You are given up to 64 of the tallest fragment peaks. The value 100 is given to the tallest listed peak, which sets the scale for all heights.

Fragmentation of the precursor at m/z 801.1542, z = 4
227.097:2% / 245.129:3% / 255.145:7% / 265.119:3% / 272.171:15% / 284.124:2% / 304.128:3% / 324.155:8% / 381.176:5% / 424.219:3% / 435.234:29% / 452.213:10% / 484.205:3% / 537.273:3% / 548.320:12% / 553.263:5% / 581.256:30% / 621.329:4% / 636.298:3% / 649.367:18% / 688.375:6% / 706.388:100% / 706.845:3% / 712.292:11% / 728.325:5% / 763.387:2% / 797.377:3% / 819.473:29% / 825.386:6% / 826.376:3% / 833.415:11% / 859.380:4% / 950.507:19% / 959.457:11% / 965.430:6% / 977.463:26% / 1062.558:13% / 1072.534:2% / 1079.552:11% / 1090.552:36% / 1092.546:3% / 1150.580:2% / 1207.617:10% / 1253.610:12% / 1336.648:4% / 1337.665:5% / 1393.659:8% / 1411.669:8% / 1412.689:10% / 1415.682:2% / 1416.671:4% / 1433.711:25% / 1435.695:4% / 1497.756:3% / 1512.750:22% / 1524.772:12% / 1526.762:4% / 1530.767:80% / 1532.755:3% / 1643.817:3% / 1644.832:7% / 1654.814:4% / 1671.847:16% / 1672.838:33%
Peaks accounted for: y2 +PR = 272.171; y3 +Y = 435.234; y4 +L = 548.320; y5 +T = 649.367; y6 +G = 706.388; y7 +L = 819.473; y8 +M = 950.507; y9 +E = 1079.552; y10 +A = 1150.580; y11 +G = 1207.617; y12 +E = 1336.648; y13 +P = 1433.711; y14 +P = 1530.767; b5 = 621.329; b7 +PD = 833.415; b9 +GS = 977.463; b10 +I = 1090.552; b11 +Y = 1253.610; b13 +TG = 1411.669; b14 +L = 1524.772; b15 +F = 1671.847; y2-NH3 = 255.145; y6-H2O = 688.375; y13-H2O = 1415.682; y13-NH3 = 1416.671; y14-H2O = 1512.750; b9-H2O = 959.457; b10-H2O = 1072.534; b10-NH3++ = 537.273; b13-H2O = 1393.659; b15-NH3 = 1654.814; a3 = 324.155; a10 = 1062.558; internal-FP = 245.129; internal-YT = 265.119; internal-PEG = 284.124; internal-PPEG = 381.176; internal-PPEGA = 452.213; internal-PEGAE = 484.205; internal-PPEGAE = 581.256
Shortlist:
  TSYRLPDGSIYTGLFPPEGAEMLGTLYPR (99%)
Chemical formula: C146H221N35O44S | Calculated mass: 3200.5852 Da | Precursor error: +0.8 ppm | Backbone bonds with an ion: 20 of 28 | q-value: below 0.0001 | From protein: Glucose-methanol-choline oxidoreductase N-terminal domain-containing protein (SMACR_05626, A0A8S8ZNN4) | Precursor neutral mass: 3200.588 Da | Stretches of unproven order: T1-L5, P6-D7, G8-S9, T12-G13, P28-R29

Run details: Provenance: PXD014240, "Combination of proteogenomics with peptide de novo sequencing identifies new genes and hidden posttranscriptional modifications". The sample material stems from Sordaria macrospora. Digestion enzyme: trypsin.